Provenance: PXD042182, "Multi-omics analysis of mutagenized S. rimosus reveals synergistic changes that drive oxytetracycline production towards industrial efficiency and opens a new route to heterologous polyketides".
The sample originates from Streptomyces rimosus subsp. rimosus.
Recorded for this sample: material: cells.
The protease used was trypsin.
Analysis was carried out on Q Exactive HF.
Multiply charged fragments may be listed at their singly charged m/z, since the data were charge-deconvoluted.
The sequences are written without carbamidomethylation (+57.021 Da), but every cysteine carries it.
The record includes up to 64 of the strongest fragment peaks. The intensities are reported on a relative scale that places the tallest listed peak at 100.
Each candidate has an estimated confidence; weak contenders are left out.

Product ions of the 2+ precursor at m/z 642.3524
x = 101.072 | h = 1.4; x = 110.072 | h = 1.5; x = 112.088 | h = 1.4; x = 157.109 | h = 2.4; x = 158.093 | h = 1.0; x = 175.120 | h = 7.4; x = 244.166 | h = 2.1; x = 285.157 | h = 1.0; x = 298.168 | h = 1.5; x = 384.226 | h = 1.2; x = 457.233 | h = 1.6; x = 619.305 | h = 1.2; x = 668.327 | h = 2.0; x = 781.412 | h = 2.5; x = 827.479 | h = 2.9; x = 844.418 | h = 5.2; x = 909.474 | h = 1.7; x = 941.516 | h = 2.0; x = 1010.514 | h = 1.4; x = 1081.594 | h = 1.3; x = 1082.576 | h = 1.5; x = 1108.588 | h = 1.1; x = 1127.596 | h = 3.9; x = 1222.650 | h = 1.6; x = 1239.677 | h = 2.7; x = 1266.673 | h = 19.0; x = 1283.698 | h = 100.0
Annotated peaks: y1 +R (175.12); y7 (827.48); y8 +N (941.52); y9 +W (1127.60); b3 +RWN (457.23); b5 +PN (668.33); b6 +I (781.41); b7 +Q (909.47); b8 +T (1010.51); y1-18 (157.11); y1-17 (158.09); prec (1283.70); imm Q (101.07); imm R-17 (112.09)
What it could be: {"RWNPNIQTVR": "99%"}
Modified residues: none | Elemental formula: C56H90N20O15 | Theoretical neutral mass: 1282.6895 Da | Error: +0.6 ppm | Bond coverage: 8 of 9 | Protein: Large ribosomal subunit protein bL28 (rpmB1, A0ABY3YXL8) | Protein positions: 28-37 | Organism: Streptomyces rimosus | Precursor neutral mass: 1282.690 Da